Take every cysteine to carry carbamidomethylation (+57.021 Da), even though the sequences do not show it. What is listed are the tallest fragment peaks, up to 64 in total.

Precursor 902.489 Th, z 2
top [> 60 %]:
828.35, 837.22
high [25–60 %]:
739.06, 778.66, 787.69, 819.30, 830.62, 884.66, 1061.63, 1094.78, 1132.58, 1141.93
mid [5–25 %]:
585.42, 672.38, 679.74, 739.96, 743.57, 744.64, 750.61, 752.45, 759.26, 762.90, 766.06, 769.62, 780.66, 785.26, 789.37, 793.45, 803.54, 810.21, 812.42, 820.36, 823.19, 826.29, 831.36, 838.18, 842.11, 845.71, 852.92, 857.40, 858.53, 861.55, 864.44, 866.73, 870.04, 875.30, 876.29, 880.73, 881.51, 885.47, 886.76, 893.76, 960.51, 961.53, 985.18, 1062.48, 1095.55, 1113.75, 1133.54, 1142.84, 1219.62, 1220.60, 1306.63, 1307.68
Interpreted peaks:
585.42 y6
672.38 y7 +S
766.06 y16++
960.51 b10
1061.63 b11 +T
1132.58 b12 +A
1219.62 b13 +S
1306.63 b14 +S
787.69 b17++ +PVA
837.22 b18++ +V
893.76 prec-H2O++
961.53 b10 M+1
1062.48 b11 M+1
1133.54 b12 M+1
1220.60 b13 M+1
1307.68 b14 M+1
Candidates, best first: {"SSVDLSGSKVTASSPVAVL": "very high"}
Molecular formula: C77H134N20O29
Theoretical neutral mass: 1802.9626 Da
Intensity explained: 32%
Cleavages seen: 8 of 18
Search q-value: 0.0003
From protein: IgGFc-binding protein (FCGBP, Q9Y6R7)
Residues the ladder does not order: S1-V3, D4-V10, P15-A17

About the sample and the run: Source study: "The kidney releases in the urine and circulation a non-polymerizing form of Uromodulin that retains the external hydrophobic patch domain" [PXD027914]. Source organism: Homo sapiens. The sample: method: Orbitrap Fusion Lumos, chymotrypsin digest, CID. Protease for the digest: chymotrypsin. The experiment used CID for fragmentation. Fragment masses are of low resolution, good to about 0.5 m/z.